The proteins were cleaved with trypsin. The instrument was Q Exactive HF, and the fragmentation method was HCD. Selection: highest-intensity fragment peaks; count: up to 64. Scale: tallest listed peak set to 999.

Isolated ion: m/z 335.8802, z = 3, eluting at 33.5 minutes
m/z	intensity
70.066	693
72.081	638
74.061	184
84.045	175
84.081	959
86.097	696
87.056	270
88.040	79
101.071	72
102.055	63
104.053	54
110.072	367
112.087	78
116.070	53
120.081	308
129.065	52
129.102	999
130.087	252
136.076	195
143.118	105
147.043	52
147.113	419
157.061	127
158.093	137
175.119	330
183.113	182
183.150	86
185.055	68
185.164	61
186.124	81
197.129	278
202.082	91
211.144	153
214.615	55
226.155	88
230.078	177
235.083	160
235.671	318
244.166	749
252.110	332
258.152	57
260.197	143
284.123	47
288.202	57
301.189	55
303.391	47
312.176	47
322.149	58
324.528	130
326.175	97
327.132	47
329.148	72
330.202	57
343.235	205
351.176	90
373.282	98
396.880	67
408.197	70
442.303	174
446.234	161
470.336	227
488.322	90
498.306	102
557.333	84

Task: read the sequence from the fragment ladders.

A precursor at m/z 335.8802 with charge 3+ means a neutral mass of 1004.619 Da.

y ladder (C-terminus first), start = water + proton (19.018):
y1 147.113: +128.095 = K
y2 260.197: +113.084 = L/I
y3 373.282: +113.085 = L/I
y4 470.336: +97.054 = P
Last y ion to whole peptide (MH+): 535.29 = residues not identified by this step

The b series goes from the N-terminus, and its starting value is a proton (1.007):
b2 252.110: +251.103 = maybe H + N; order not shown
b3 351.176: +99.066 = V
b4 408.197: +57.021 = G

The complement of y 470.336 lies 128.10 from b 408.197: K

Partial sequence: [gap 251.103]VGKPLLK. L is written for L/I.

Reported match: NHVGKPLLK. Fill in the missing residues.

251.103 Da is NH, whose residues add up to 251.102.
The whole peptide comes to 1004.613 Da, against 1004.619 measured.

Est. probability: 99%
Identified fragments: 147.113: y1; 74.061: y1²⁺; 260.197: y2; 373.282: y3; 470.336: y4; 235.671: y4²⁺; 252.110: b2; 351.176: b3; 408.197: b4; 129.102: y1-H2O; 130.087: y1-NH3; 235.083: b2-NH3; 87.056: a1; 330.202: parent-NH3³⁺; 183.150: int PL-CO; 186.124: int GK; 211.144: int PL; 226.155: int KP; 70.066: Imm-P; 72.081: Imm-V; 84.081: Imm-K-NH3; 86.097: Imm-L/I; 110.072: Imm-H